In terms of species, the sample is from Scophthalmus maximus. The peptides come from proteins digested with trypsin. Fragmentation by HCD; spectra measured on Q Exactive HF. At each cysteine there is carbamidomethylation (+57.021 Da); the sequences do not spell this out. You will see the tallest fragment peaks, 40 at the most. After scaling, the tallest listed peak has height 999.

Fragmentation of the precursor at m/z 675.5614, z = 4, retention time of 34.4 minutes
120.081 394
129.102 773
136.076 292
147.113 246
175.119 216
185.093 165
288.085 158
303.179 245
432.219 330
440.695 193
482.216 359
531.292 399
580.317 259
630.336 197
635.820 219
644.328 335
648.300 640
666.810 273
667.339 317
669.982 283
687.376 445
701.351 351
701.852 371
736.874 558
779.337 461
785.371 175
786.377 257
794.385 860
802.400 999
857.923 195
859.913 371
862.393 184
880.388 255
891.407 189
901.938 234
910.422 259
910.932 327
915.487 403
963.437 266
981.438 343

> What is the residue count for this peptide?
Residue count: 24.

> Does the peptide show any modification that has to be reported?
Yes, the peptide bears deamidation on N17.

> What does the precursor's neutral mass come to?
2698.216 Da, calculated as (m/z − 1.00728) × 4.

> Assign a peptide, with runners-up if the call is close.
1. KQEDFMTTMDANEDKIN(+0.98)GVVEAGR [secure, 99%]

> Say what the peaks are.
- 120.08: F immonium
- 175.12: y1
- 185.09: b3-17^2+
- 303.18: y3
- 432.22: y4
- 440.70: b7^2+
- 482.22: b8-18^2+
- 531.29: y5
- 635.82: y12-17^2+
- 644.33: y12^2+
- 648.30: b5
- 687.38: y7
- 701.35: y13^2+
- 701.85: y13^2+ iso1
- 736.87: y14^2+
- 779.34: b6
- 785.37: y8-17
- 794.39: y15^2+
- 802.40: y8
- 859.91: y16^2+
- 880.39: b7
- 910.42: y17^2+
- 915.49: y9
- 963.44: b8-18
- 981.44: b8

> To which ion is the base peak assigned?
Identity of m/z 802.400: y8 - the last 8 residues (NGVVEAGR), charge 1+.

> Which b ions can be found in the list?
b5, b6, b7 and b8.

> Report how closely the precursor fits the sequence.
The expected m/z is 675.5626, making the error -1.8 ppm.